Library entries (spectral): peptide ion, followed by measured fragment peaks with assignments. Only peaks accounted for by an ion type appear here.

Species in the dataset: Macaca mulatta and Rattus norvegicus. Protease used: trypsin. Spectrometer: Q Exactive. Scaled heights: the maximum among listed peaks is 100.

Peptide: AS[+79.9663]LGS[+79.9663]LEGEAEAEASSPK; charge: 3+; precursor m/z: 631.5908
147.11=38 <y(1)+>
244.16=100 <y(2)+>
272.12=10 <internal-AEA>
311.17=10 <b(4)-H3PO4+>
331.19=39 <y(3)+>
418.23=16 <y(4)+>
489.26=68 <y(5)+>
618.30=98 <y(6)+>
689.34=92 <y(7)+>
720.30=16 <b(7)-H3PO4+>
818.38=60 <y(8)+>
889.42=47 <y(9)+>
906.35=16 <b(9)-H3PO4+>
Estimated confidence: 99%

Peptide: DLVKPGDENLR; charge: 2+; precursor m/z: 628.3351
102.05=3 <immonium E>
112.09=1 <immonium R-NH3>
175.12=12 <y(1)+>
201.12=21 <a(2)+>
229.12=38 <b(2)+>
328.19=5 <b(3)+>
400.70=5 <y(7)++>
402.25=3 <y(3)+>
464.74=13 <y(8)++>
514.28=1 <y(9)++>
531.29=9 <y(4)+>
619.82=2 <precursor-NH3++>
703.33=7 <y(6)+>
800.39=100 <y(7)+>
928.48=14 <y(8)+>
1027.55=4 <y(9)+>
Estimated confidence: 99%

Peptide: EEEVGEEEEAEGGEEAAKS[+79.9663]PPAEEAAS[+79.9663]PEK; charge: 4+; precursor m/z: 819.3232
227.10=7 <internal-PE>
229.12=8 <internal-EV>
231.10=23 <a(2)+>
241.08=100 <b(2)-H2O+>
244.09=12 <internal-EGG>
258.11=7 <internal-AEG>
259.09=66 <b(2)+>
298.10=11 <internal-GEE-H2O>
298.14=7 <internal-PAE>
312.12=9 <internal-EEA-H2O>
316.11=23 <internal-GEE>
330.13=10 <internal-EEA>
370.12=83 <b(3)-H2O+>
373.14=9 <internal-EGGE>
373.21=50 <y(3)+>
388.13=50 <b(3)+>
415.18=10 <internal-EEVG>
442.23=21 <y(4)-H3PO4+>
445.15=12 <internal-GEEE>
469.19=33 <b(4)-H2O+>
487.20=10 <b(4)+>
513.27=32 <y(5)-H3PO4+>
526.21=28 <b(5)-H2O+>
540.21=9 <y(4)+>
544.22=12 <b(5)+>
584.30=30 <y(6)-H3PO4+>
611.24=11 <y(5)+>
655.26=7 <b(6)-H2O+>
673.27=41 <b(6)+>
682.28=43 <y(6)+>
713.34=24 <y(7)-H3PO4+>
784.29=8 <b(7)-H2O+>
793.31=8 <y(7)-H2O+>
802.31=24 <b(7)+>
811.32=25 <y(7)+>
931.36=24 <b(8)+>
940.37=11 <y(8)+>
958.92=11 <y(19)-H3PO4++>
959.42=22 <y(19)-H3PO4++ isotope>
1007.90=11 <y(19)++>
1010.48=9 <y(10)-H3PO4+>
1060.40=24 <b(9)+>
1107.53=45 <y(11)-H3PO4+>
1205.51=66 <y(11)+>
1274.53=38 <y(12)-H3PO4+>
Estimated confidence: 99%

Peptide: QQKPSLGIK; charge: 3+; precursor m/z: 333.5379
70.07=36 <immonium P>
74.06=4 <y(1)++>
84.04=15 <immonium Q-NH3>
84.08=52 <immonium K-NH3>
86.10=100 <immonium L/I>
101.07=4 <a(1)+>
101.11=2 <immonium K>
129.10=67 <y(1)-H2O+>
130.09=27 <y(1)-NH3+>
147.11=52 <y(1)+>
159.11=5 <y(3)++>
239.11=4 <b(2)-H2O+>
240.10=2 <b(2)-NH3+>
240.13=6 <internal-SLG-H2O>
242.19=1 <y(2)-H2O+>
258.14=2 <internal-SLG>
260.20=10 <y(2)+>
307.70=1 <y(6)++>
317.22=18 <y(3)+>
413.28=9 <y(4)-NH3+>
430.30=5 <y(4)+>
517.33=3 <y(5)+>
552.28=5 <b(5)-NH3+>
614.39=7 <y(6)+>
721.40=1 <b(7)-H2O+>
Estimated confidence: 99%

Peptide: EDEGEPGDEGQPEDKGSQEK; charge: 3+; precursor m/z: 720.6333
155.08=3 <internal-PG>
169.06=8 <internal-EG-H2O>
186.09=4 <internal-GQ>
187.07=58 <internal-EG>
209.09=2 <internal-EP-H2O>
217.08=9 <a(2)+>
227.07=30 <b(2)-H2O+>
227.10=3 <internal-EP>
245.08=27 <b(2)+>
258.14=3 <y(2)-H2O+>
270.11=26 <internal-PGD>
276.15=4 <y(2)+>
284.09=3 <internal-DEG-H2O>
297.12=4 <internal-EGQ-H2O>
298.10=17 <internal-EGE-H2O>
302.10=10 <internal-DEG>
315.13=3 <internal-EGQ>
316.11=8 <internal-EGE>
342.13=2 <internal-PED>
356.11=16 <b(3)-H2O+>
359.12=3 <internal-GDEG>
374.12=6 <b(3)+>
386.20=2 <y(3)-H2O+>
387.19=3 <y(3)-NH3+>
399.15=23 <internal-EPGD>
413.13=17 <b(4)-H2O+>
431.14=6 <b(4)+>
456.17=5 <internal-PGDEG>
470.22=4 <internal-PEDK>
491.24=4 <y(4)+>
509.24=16 <y(9)++>
532.19=3 <a(5)+>
542.17=5 <b(5)-H2O+>
548.27=19 <y(5)+>
560.18=7 <b(5)+>
564.76=2 <y(10)-NH3++>
584.23=36 <internal-PGDEGQ>
601.78=5 <y(11)++>
657.30=2 <y(12)-H2O++>
666.30=9 <y(12)++>
676.36=22 <y(6)+>
723.82=6 <y(13)++>
752.33=10 <y(14)++>
791.39=10 <y(7)+>
791.85=12 <y(15)-H2O++>
792.35=14 <y(15)-NH3++>
800.86=95 <y(15)++>
893.89=4 <y(17)++>
920.43=4 <y(8)+>
999.47=7 <y(9)-H2O+>
1017.48=100 <y(9)+>
1128.52=4 <y(10)-NH3+>
1145.54=3 <y(10)+>
1185.54=2 <y(11)-NH3+>
1202.56=15 <y(11)+>
1331.61=3 <y(12)+>
1503.65=3 <y(14)+>
Estimated confidence: 99%